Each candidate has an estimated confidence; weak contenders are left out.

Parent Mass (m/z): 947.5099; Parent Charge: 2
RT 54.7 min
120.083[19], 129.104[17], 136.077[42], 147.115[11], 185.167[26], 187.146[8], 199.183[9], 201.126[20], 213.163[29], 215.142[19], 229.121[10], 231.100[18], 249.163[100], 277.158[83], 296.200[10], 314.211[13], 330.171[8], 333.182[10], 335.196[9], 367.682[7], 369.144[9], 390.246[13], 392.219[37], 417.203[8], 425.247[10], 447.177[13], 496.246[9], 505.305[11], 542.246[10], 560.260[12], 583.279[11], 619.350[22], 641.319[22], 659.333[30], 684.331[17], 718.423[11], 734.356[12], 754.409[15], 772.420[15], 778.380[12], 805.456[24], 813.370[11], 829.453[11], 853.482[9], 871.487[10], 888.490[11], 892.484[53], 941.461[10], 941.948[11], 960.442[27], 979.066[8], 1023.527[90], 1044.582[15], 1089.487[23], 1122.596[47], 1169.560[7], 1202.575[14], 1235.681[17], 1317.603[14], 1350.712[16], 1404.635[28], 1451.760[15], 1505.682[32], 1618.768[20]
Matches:
1. VLTETDLVMSSVNIGSTK: confident
Theoretical neutral mass: 1892.9765 Da
Precursor error: +15.2 ppm
Explained intensity: 51%
Bonds covered: 15 of 17
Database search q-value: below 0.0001
Observed mass: 1893.005 Da
Fragment ions:
120.083[19] = none, 129.104[17] = y1-H2O, 136.077[42] = none, 147.115[11] = y1, 185.167[26] = a2, 187.146[8] = int(LT-CO), 199.183[9] = none, 201.126[20] = int(DL-CO), 213.163[29] = b2, 215.142[19] = int(LT), 229.121[10] = int(DL), 231.100[18] = int(TE), 249.163[100] = none, 277.158[83] = none, 296.200[10] = b3-H2O, 314.211[13] = b3, 330.171[8] = int(TDL), 333.182[10] = none, 335.196[9] = y3, 367.682[7] = none, 369.144[9] = none, 390.246[13] = none, 392.219[37] = y4, 417.203[8] = none, 425.247[10] = b4-H2O, 447.177[13] = int(TETD), 496.246[9] = none, 505.305[11] = y5, 542.246[10] = none, 560.260[12] = none, 583.279[11] = none, 619.350[22] = y6, 641.319[22] = b6-H2O, 659.333[30] = b6, 684.331[17] = none, 718.423[11] = y7, 734.356[12] = none, 754.409[15] = b7-H2O, 772.420[15] = b7, 778.380[12] = none, 805.456[24] = y8, 813.370[11] = none, 829.453[11] = none, 853.482[9] = b8-H2O, 871.487[10] = b8, 888.490[11] = none, 892.484[53] = y9, 941.461[10] = none, 941.948[11] = none, 960.442[27] = none, 979.066[8] = none, 1023.527[90] = y10, 1044.582[15] = none, 1089.487[23] = none, 1122.596[47] = y11, 1169.560[7] = none, 1202.575[14] = none, 1235.681[17] = y12, 1317.603[14] = none, 1350.712[16] = y13, 1404.635[28] = none, 1451.760[15] = y14, 1505.682[32] = none, 1618.768[20] = none
Further peaks fit a co-eluting peptide: YILTSDLEFETSYGEK (2+), giving 277.158 is b2, 333.182 is y3, 390.246 is b3, 496.246 is y4, 583.279 is y5, 684.331 is y6, 813.370 is y7, 960.442 is y8, 1089.487 is y9, 1202.575 is y10, 1317.603 is y11, 1404.635 is y12, 1505.682 is y13, 1618.768 is y14

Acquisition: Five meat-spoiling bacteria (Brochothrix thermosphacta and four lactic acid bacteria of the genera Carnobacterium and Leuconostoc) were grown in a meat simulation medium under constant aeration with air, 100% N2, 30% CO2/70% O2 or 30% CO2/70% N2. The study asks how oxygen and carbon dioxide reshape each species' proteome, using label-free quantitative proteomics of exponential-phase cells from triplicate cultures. The digestion used trypsin. Precursors were fragmented using HCD; instrument: Q Exactive HF-X.